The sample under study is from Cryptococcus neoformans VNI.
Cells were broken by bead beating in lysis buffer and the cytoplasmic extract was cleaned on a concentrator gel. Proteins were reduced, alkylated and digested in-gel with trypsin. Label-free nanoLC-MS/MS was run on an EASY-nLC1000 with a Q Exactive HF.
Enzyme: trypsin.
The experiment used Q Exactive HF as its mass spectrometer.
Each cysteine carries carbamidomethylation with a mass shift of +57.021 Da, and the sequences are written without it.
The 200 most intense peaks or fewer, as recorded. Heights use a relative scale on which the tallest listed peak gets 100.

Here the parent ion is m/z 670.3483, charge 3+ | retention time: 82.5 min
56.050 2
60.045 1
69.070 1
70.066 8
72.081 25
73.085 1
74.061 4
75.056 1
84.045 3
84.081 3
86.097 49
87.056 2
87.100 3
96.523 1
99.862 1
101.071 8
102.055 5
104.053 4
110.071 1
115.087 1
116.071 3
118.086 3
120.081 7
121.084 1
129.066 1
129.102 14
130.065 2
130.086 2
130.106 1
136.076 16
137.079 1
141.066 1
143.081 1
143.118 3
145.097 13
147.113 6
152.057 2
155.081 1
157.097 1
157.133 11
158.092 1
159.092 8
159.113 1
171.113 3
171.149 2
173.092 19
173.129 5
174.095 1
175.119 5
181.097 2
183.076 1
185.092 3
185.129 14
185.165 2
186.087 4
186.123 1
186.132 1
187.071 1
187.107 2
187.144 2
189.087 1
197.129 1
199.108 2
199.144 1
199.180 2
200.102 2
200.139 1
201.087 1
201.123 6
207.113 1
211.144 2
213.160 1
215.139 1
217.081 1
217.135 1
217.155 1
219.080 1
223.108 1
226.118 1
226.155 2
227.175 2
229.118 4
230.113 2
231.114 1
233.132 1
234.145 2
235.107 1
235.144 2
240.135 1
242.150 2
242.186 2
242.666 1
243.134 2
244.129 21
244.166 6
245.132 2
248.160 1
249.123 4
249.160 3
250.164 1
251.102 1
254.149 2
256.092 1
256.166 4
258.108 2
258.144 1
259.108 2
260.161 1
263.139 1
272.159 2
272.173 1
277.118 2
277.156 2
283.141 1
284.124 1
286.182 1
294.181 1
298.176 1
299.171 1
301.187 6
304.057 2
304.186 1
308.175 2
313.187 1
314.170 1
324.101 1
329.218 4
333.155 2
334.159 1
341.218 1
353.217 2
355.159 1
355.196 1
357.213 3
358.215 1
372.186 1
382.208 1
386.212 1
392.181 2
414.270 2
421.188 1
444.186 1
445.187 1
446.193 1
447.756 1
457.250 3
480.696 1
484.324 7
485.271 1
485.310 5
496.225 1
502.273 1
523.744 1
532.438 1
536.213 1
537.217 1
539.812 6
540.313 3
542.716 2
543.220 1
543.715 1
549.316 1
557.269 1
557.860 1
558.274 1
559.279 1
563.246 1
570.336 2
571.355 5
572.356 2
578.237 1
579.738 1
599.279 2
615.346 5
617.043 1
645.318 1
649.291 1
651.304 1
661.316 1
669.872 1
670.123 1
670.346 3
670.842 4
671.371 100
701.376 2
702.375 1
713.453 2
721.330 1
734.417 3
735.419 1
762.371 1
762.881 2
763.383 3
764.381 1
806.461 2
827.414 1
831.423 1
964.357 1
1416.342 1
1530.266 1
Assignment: TAAIQGSGWGWLGYNKATK
Est. probability: 90%
Modifications: none; Theoretical neutral mass: 2008.0167 Da; Share of listed intensity explained: 33%; Backbone bonds with an ion: 7 of 18; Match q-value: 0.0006; Source protein: Superoxide dismutase [Mn], mitochondrial (SOD2, J9VWW9); Observed mass: 2008.023 Da; Residues whose order the peaks leave open: T1-A2, G6-W11, L12-A17
Peak annotations: 60.045 (imm S), 74.061 (y1^2), 84.045 (imm Q-NH3), 84.081 (imm K-NH3), 86.097 (imm L/I), 87.056 (imm N), 87.100 (imm L/I 13C), 101.071 (imm Q), 116.071 (y2-NH3^2), 129.102 (y1-H2O), 130.086 (y1-NH3), 130.106 (y1-H2O 13C), 136.076 (imm Y), 137.079 (imm Y 13C), 145.097 (a2), 147.113 (y1), 155.081 (b2-H2O), 159.092 (imm W), 173.092 (b2), 174.095 (b2 13C), 226.118 (b3-H2O), 244.129 (b3), 245.132 (b3 13C), 248.160 (y2), 256.166 (int AAI), 299.171 (int IQG), 301.187 (y3-H2O), 313.187 (int AIQ), 329.218 (a4), 357.213 (b4), 358.215 (b4 13C), 382.208 (y7-H2O^2), 447.756 (y8^2), 485.271 (b5), 670.346 (precursor^3), 762.881 (y14^2), 763.383 (y14^2 13C)